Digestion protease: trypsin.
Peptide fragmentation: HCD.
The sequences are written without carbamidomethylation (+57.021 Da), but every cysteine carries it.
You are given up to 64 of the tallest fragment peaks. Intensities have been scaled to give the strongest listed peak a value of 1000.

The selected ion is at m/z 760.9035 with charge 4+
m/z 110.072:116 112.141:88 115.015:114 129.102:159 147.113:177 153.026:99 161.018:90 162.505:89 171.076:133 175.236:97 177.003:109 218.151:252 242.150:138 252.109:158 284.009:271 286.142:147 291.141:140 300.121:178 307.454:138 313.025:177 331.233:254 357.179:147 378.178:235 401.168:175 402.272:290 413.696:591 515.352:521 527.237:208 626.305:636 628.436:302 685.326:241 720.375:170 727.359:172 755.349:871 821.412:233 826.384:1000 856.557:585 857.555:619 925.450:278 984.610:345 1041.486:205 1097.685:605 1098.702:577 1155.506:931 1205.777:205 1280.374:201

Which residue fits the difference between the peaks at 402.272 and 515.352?
Gap of 113.080 observed, consistent with residue mass 113.084 for leucine or isoleucine (L/I).

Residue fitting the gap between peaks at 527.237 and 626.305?
A difference of 99.068 is observed; it matches valine (V), residue mass 99.068.

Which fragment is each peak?
mz,ion
147.113,y1 +K
218.151,y2 +A
331.233,y3 +L
402.272,y4 +A
515.352,y5 +L
628.436,y6 +L
856.557,y8 +DL
984.610,y9 +Q
1097.685,y10 +L
252.109,b2 +HN
527.237,b4 +FQ
626.305,b5 +V
755.349,b6 +E
378.178,b6^2
826.384,b7 +A
413.696,b7^2
925.450,b8 +V
1155.506,b10 +DD
685.326,b12^2 +IT
129.102,y1-H2O
242.150,internal-LQ
286.142,internal-AVD
357.179,internal-QVE
401.168,internal-AVDD
110.072,Imm-H
857.555,y8 iso1

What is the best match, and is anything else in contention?
HNFQVEAVDDITSETSGILQDLLLALAK [99%]

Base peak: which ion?
The peak at m/z 826.384 comes from b7, that is, the first 7 residues (HNFQVEA), charge 1+.

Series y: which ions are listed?
y1, y2, y3, y4, y5, y6, y8, y9 and y10.

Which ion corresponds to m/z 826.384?
m/z 826.384 corresponds to b7, i.e. the first 7 residues (HNFQVEA), charge 1+.

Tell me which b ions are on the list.
b2, b4, b5, b6, b7, b8, b10 and b12.